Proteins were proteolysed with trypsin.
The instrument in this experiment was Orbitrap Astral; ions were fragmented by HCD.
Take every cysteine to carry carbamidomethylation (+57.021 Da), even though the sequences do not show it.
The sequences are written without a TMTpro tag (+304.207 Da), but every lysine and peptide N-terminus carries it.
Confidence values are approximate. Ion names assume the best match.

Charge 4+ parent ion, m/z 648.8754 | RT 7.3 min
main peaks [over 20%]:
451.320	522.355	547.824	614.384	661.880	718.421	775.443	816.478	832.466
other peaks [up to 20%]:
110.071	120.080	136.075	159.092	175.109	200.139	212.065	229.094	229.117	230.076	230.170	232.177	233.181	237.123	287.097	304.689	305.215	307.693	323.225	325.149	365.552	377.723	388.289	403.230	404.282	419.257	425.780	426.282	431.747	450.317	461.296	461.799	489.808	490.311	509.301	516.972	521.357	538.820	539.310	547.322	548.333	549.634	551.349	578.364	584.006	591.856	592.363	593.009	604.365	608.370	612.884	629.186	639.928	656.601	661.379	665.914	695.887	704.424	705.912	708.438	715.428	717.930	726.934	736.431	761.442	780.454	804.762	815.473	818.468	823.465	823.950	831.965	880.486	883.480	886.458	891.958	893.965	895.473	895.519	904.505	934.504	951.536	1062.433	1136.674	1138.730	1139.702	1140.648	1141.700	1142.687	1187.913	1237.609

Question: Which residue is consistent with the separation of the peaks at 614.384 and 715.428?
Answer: Gap: 101.044 | Match: threonine (T) | Residue mass: 101.048

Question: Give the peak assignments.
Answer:
- y1 +K, 451.320
- y2 +Y, 614.384
- y2++, 307.693
- y3 +T, 715.428
- y4 +T, 816.478
- b1 +N, 419.257
- b2++ +K, 426.282
- b3++ +Q, 490.311
- b4++ +D, 547.824
- b5++ +L, 604.365
- b6++ +D, 661.880
- b7++ +I, 718.421
- b8++ +N, 775.443
- b9++ +N, 832.466
- b4-H2O++, 538.820
- b4-NH3++, 539.310
- b9-H2O++, 823.465
- b9-NH3++, 823.950
- b10-NH3++, 880.486
- internal NN, 229.094
- internal DL, 229.117
- immonium Y, 136.075
- intact tag, 305.215

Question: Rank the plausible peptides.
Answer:
1. NKQDLDINNITTYK (confidence 0.99)

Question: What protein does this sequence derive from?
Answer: Calbindin (CALB1, P05937), residues 222 to 235.

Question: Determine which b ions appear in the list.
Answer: b1, b2, b3, b4, b5, b6, b7, b8 and b9.